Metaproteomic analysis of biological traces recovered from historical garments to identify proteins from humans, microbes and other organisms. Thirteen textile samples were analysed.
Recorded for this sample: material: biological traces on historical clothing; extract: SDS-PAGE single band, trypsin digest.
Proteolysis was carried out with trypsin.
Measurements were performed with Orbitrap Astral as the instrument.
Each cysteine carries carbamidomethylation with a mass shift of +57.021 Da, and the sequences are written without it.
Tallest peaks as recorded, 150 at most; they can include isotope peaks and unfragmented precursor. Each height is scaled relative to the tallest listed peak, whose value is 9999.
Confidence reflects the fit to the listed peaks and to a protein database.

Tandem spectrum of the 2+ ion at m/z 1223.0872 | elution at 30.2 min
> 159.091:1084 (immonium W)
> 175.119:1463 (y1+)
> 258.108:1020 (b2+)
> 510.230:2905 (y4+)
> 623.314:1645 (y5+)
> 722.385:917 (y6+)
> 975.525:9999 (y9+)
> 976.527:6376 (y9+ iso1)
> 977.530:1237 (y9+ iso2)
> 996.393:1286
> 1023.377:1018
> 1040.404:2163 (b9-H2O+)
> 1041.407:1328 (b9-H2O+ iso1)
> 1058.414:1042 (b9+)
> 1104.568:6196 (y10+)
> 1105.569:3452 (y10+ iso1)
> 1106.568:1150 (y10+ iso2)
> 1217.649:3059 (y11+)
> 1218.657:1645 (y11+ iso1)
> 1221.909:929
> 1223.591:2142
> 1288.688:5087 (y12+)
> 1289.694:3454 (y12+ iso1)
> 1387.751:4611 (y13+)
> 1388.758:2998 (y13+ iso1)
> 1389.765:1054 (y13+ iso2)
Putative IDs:
#1 EQWDDGNNVVALEPGVVIGYDR [uncertain]
#2 EQWDDGNNVVAIEPGVVIGYDR [uncertain]
Neutral mass: 2444.160 Da